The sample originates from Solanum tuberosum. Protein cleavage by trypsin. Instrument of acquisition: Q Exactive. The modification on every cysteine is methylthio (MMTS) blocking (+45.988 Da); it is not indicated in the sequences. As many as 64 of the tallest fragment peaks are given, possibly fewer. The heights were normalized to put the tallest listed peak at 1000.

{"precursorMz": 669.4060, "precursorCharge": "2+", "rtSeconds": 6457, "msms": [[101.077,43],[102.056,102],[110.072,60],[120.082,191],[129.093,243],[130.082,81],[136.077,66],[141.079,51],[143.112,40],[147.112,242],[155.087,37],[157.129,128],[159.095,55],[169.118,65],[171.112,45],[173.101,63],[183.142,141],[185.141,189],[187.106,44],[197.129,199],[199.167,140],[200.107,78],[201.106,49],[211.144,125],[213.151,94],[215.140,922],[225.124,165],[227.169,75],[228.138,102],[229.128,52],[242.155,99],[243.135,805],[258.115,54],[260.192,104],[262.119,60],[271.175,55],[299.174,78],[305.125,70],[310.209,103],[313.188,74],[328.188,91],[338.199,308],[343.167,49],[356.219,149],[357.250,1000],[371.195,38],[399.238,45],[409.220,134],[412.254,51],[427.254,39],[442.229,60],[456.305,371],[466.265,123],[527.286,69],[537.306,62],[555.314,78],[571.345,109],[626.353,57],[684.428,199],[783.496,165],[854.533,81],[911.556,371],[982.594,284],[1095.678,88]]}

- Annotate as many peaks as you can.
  {"147.112": "y1", "357.250": "y3", "571.345": "y5", "684.428": "y6", "783.496": "y7", "854.533": "y8", "911.556": "y9", "982.594": "y10", "1095.678": "y11", "243.135": "b2", "356.219": "b3", "427.254": "b4", "555.314": "b6", "225.124": "b2-H2O", "466.265": "b5-H2O", "537.306": "b6-H2O", "102.056": "a1", "215.140": "a2", "171.112": "int(AV)", "197.129": "int(VP)", "211.144": "int(PL)", "299.174": "int(AGAV)", "313.188": "int(LAGA)", "328.188": "int(VLD)"}

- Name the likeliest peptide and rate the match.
  ELLAGAVLDVPLK 0.99

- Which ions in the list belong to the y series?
  y1, y3, y5, y6, y7, y8, y9, y10 and y11.